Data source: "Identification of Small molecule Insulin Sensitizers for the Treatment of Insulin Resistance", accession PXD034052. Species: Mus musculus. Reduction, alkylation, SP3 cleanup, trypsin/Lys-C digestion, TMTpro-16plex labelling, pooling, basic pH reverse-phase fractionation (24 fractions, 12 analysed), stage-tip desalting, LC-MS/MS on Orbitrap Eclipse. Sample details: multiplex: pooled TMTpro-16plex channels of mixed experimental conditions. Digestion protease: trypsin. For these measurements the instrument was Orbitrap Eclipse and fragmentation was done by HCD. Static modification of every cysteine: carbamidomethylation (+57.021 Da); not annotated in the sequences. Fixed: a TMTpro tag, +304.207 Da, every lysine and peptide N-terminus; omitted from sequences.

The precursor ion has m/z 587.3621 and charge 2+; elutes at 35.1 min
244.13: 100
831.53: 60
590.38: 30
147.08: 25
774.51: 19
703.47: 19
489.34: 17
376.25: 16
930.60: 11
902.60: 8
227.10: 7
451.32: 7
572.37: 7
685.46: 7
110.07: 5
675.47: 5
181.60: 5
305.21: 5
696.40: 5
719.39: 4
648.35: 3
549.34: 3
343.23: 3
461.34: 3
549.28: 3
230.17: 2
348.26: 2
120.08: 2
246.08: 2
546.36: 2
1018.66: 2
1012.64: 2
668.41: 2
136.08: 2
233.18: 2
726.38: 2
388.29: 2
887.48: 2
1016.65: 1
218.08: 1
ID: AITIAGVPQ
Estimated confidence: secure, 99%
Molecular formula: C47[13C]7H93N11[15N]2O15; Theoretical neutral mass: 1172.7090 Da; Explained intensity: 84%; Bonds covered: 8 of 8; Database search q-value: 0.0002; Source protein: Poly(rC)-binding protein 1 (Pcbp1, P60335); Species: Mus musculus; Observed mass: 1172.710 Da; Cleavage: one end was not made by the enzyme
Fragment matches: 244.13 = y2, 831.53 = b6, 590.38 = b3, 147.08 = y1, 774.51 = b5, 703.47 = b4, 489.34 = b2, 376.25 = b1, 930.60 = b7, 902.60 = a7, 227.10 = y2-NH3, 572.37 = b3-H2O, 685.46 = b4-H2O, 675.47 = a4, 305.21 = cleaved tag, 461.34 = a2, 348.26 = a1